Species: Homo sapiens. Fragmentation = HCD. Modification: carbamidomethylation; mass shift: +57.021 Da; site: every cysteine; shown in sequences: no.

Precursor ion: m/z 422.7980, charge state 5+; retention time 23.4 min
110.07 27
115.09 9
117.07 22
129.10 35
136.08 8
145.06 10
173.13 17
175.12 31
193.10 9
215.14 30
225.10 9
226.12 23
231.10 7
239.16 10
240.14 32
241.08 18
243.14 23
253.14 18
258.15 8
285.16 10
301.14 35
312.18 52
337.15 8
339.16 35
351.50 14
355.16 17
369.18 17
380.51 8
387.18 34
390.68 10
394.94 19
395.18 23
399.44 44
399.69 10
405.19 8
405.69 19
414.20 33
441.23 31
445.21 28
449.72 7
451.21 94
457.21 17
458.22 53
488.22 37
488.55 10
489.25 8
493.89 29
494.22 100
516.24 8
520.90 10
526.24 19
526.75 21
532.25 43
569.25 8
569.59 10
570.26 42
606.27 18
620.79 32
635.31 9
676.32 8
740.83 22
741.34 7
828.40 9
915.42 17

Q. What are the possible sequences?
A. GSLEEPQETSHSGSDKEHR
Conf.: almost certain, 99%

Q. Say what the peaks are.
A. imm H (110.07) | a2 (117.07) | b2 (145.06) | y1 (175.12) | internal LE-CO (215.14) | internal SH (225.10) | internal PQ (226.12) | internal ET (231.10) | b3-H2O (240.14) | internal LE (243.14) | b3 (258.15) | y4^2 (285.16) | y2 (312.18) | internal EPQ-H2O (337.15) | y9^3 (351.50) | internal EPQ (355.16) | b4-H2O (369.18) | y10^3 (380.51) | b4 (387.18) | y7-H2O^2 (405.69) | y11^3 (414.20) | y3 (441.23) | y12^3 (457.21) | y8^2 (458.22) | b5 (516.24) | y9^2 (526.75) | y14^3 (532.25) | y10^2 (570.26) | y11^2 (620.79) | y12-H2O^2 (676.32) | y13-NH3^2 (740.83) | b7 (741.34) | y7 (828.40) | y8 (915.42)

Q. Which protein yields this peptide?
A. Regulator of nonsense transcripts 3A (UPF3A, Q9H1J1), residues 328 to 346.